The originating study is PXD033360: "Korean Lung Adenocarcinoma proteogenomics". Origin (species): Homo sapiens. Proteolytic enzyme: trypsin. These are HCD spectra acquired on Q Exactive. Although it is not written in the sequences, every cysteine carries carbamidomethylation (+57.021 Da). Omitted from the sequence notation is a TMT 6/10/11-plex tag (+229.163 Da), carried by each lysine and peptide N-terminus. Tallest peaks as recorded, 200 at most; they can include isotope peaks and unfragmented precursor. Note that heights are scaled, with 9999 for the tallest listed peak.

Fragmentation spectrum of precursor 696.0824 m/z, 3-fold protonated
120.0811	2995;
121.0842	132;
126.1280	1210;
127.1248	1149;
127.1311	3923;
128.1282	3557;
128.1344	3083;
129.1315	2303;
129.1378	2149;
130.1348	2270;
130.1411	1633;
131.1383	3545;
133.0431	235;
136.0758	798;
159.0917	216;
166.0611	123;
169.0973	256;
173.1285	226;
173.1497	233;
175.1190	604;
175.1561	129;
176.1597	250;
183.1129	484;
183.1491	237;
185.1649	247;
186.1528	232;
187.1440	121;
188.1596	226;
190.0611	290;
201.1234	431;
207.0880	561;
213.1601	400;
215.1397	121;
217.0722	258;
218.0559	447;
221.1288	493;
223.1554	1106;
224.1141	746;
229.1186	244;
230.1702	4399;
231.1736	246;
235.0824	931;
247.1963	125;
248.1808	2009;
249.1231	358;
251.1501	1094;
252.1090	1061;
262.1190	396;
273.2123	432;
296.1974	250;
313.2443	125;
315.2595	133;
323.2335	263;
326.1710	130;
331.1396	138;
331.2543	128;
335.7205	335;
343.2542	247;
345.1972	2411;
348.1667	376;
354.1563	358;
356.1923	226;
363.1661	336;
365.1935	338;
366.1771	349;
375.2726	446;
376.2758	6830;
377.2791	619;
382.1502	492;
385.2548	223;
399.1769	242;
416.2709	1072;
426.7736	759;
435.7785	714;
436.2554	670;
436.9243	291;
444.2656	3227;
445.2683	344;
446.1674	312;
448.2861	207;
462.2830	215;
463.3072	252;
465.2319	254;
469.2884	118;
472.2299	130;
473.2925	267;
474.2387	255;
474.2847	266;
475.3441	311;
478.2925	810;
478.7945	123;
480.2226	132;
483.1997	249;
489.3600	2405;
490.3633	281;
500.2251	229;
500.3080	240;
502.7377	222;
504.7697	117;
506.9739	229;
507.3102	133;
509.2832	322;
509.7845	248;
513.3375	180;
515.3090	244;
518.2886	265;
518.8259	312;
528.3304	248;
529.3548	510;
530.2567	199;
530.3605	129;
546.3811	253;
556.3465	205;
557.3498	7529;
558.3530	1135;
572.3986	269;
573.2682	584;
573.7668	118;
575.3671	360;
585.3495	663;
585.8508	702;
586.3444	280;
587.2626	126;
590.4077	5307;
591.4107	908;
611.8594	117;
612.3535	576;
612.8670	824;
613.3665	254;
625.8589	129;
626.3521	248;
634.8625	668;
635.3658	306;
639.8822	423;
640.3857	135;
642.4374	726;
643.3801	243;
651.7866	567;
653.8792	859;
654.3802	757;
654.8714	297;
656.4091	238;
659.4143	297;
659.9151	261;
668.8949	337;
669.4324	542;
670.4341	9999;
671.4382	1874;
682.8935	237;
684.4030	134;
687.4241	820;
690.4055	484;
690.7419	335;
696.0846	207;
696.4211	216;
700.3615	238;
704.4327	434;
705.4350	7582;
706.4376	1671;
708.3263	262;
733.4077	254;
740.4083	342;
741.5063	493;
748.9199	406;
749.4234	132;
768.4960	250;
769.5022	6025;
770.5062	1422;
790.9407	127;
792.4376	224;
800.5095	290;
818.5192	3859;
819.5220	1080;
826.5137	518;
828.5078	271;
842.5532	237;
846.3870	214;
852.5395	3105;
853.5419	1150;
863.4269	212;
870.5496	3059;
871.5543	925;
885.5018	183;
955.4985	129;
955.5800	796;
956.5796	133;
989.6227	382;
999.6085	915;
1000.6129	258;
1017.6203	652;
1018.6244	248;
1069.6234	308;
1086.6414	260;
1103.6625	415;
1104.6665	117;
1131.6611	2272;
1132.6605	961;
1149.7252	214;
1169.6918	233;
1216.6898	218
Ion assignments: 670.4341 = b4, 705.4350 = y4, 557.3498 = b3, 376.2758 = y1, 769.5022 = b5, 590.4077 = y3, 230.1702 = tag ion, 127.1311 = reporter ion, 818.5192 = y5, 128.1282 = reporter ion, 131.1383 = reporter ion, 444.2656 = b2, 852.5395 = b6-H2O, 128.1344 = reporter ion, 870.5496 = b6, 120.0811 = immonium F, 345.1972 = b1, 489.3600 = y2, 129.1315 = reporter ion, 1131.6611 = b8, 130.1348 = reporter ion, 129.1378 = reporter ion, 671.4382 = b4 isotope, 706.4376 = y4 isotope, 130.1411 = reporter ion, 770.5062 = b5 isotope, 126.1280 = reporter ion, 853.5419 = b6-H2O isotope, 127.1248 = reporter ion, 558.3530 = b3 isotope, 223.1554 = HL-CO internal, 251.1501 = HL internal, 819.5220 = y5 isotope, 416.2709 = a2, 252.1090 = NH internal, 1132.6605 = b8 isotope, 871.5543 = b6 isotope, 999.6085 = b7-H2O, 591.4107 = y3 isotope, 687.4241 = y4-H2O, 478.2925 = y6²⁺, 955.5800 = y6, 224.1141 = NH-CO internal, 642.4374 = a4, 634.8625 = b9²⁺, 1017.6203 = b7, 377.2791 = y1 isotope, 529.3548 = a3, 221.1288 = TF-CO internal, 741.5063 = a5, 183.1129 = VT-H2O internal, 690.4055 = precursor-NH3³⁺, 201.1234 = VT internal, 1103.6625 = a8, 748.9199 = b11²⁺, 213.1601 = VL internal, 262.1190 = FN internal, 989.6227 = a7, 249.1231 = TF internal, 366.1771 = HLD internal, 445.2683 = b2 isotope, 740.4083 = b11-NH3²⁺, 365.1935 = NHL internal, 363.1661 = TFN internal, 690.7419 = precursor-NH3³⁺ isotope, 1069.6234 = y7, 635.3658 = b9²⁺ isotope, 800.5095 = y5-H2O, 490.3633 = y2 isotope, 572.3986 = y3-H2O, 1000.6129 = b7-H2O isotope, 626.3521 = b9-NH3²⁺, 1018.6244 = b7 isotope, 185.1649 = VL-CO internal, 231.1736 = tag ion isotope, 229.1186 = LD internal, 399.1769 = FNH internal, 842.5532 = a6, 682.8935 = b10-NH3²⁺, 500.2251 = TFNH internal, 173.1285 = VT-CO internal, 1216.6898 = y8, 696.4211 = precursor³⁺ isotope, 696.0846 = precursor³⁺, 956.5796 = y6 isotope, 480.2226 = NHLD internal, 749.4234 = b11²⁺ isotope, 121.0842 = immonium F isotope, 530.3605 = a3 isotope, 625.8589 = b9-H2O²⁺, 478.7945 = y6²⁺ isotope, 187.1440 = TI-CO internal, 215.1397 = TI internal, 469.2884 = y6-H2O²⁺, 1104.6665 = a8 isotope
ID: DVLLVTFNHLDTIK
Assignment confidence: 99%
Modifications: only the fixed ones; Elemental formula: C91[13C]8H162N20[15N]2O26; Theoretical neutral mass: 2085.2240 Da; Precursor error: +0.7 ppm; Explained intensity: 79%; Protein's organism: Homo sapiens; Order taken from the database: none